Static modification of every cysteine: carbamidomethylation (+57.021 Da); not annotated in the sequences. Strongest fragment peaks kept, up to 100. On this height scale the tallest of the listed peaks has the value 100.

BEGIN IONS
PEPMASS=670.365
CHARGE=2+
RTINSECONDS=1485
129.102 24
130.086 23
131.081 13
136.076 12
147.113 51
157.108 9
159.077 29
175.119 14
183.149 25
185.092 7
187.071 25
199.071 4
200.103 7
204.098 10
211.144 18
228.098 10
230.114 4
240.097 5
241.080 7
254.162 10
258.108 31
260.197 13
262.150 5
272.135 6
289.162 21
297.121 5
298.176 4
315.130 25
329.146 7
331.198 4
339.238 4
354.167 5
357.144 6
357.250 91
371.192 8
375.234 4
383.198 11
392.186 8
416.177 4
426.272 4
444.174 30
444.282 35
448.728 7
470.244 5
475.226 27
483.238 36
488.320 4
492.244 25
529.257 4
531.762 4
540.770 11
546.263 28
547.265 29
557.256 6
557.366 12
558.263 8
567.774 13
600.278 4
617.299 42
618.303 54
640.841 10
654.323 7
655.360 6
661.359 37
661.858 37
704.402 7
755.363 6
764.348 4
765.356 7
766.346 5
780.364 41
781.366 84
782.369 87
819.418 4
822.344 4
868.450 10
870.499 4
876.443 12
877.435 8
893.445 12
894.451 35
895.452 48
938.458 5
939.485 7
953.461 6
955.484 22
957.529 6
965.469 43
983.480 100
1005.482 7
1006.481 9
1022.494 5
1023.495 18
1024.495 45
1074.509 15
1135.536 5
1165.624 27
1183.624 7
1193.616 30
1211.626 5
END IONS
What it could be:
1) RPESPSEISPIK: 99%
Modified residues: none; Matched intensity: 38%; Bonds covered: 10 of 11
Ions assigned: 983.480 b9; 357.250 y3; 147.113 y1; 965.469 b9-H2O; 661.858 precursor-NH3++; 661.359 precursor-H2O++; 483.238 b9-H2O++; 444.282 y4; 1193.616 b11; 1165.624 a11; 492.244 b9++; 129.102 y1-H2O; 130.086 y1-NH3; 955.484 a9; 260.197 y2; 557.366 y5; 540.770 b10++; 254.162 b2; 392.186 b7++; 448.728 b8++; 765.356 b7-H2O; 654.323 b6; 1183.624 y11; 957.529 y9; 531.762 b10-H2O++; 426.272 y4-H2O; 339.238 y3-H2O; 870.499 y8; 298.176 int ISP
Apparently also in the isolation window: DAQELYAAGENR (2+, m/z 668.81): 175.119 y1; 187.071 b2; 289.162 y2; 315.130 b3; 444.174 b4; 475.226 y4; 546.263 y5; 557.256 b5; 617.299 y6; 780.364 y7; 893.445 y8; 1022.494 y9

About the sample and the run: Fragmentation was carried out by HCD. The sample consists of synthetic peptides.